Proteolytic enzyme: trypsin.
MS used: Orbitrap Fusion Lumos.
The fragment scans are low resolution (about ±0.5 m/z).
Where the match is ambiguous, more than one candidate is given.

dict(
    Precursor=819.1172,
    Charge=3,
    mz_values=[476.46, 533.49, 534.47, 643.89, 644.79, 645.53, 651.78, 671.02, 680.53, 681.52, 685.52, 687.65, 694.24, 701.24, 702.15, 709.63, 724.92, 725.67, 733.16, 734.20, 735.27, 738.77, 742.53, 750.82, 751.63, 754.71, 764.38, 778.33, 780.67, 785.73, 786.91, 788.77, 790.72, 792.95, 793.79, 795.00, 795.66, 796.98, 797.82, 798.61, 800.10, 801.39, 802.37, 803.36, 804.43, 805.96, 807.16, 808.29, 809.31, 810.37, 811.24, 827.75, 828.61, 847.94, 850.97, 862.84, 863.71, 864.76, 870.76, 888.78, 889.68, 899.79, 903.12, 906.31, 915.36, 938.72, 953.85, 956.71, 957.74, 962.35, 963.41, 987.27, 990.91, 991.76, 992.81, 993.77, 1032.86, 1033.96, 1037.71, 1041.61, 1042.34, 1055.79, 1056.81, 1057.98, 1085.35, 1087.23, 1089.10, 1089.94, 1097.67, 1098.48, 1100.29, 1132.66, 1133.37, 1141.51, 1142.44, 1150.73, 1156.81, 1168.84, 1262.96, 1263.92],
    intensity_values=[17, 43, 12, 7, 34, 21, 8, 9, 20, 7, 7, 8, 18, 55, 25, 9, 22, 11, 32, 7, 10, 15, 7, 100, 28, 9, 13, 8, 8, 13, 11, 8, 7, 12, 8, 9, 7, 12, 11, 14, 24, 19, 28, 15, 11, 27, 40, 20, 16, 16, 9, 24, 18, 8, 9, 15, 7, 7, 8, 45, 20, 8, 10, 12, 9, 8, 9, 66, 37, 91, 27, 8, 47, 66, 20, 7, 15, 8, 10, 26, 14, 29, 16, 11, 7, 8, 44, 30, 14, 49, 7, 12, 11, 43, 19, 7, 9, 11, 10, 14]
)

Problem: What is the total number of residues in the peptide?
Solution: Peptide length = 22 residues.

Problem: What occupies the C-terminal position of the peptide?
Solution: Residue: arginine (R).

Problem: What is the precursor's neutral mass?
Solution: Evaluating 3 × (m/z − 1.00728) gives 2454.330 Da.

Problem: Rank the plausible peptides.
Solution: VIINTHAIEPQALVEFFGTLSR - 0.99

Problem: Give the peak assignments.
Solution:
750.82	b14 2+
962.35	b17 2+
956.71	y8
991.76	b9
701.24	b13 2+
990.91	b18 2+
888.78	b16 2+
1141.51	b21 2+
533.49	y5
957.74	y8 iso1
644.79	b12 2+
733.16	y13 2+
1055.79	y9
827.75	y7
680.53	y6
992.81	b9 iso1
476.46	y4
1056.81	y9 iso1
534.47	y5 iso1
1168.84	y10
1037.71	y9-H2O
938.72	y8-H2O
681.52	y6 iso1

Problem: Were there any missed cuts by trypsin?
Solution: The peptide contains none.

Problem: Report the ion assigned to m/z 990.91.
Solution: What appears at m/z 990.91 is b18 2+, namely the first 18 residues (VIINTHAIEPQALVEFFG), charge 2+.

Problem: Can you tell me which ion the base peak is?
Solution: The ion b14 2+ gives the peak at m/z 750.82; it corresponds to the first 14 residues (VIINTHAIEPQALV), charge 2+.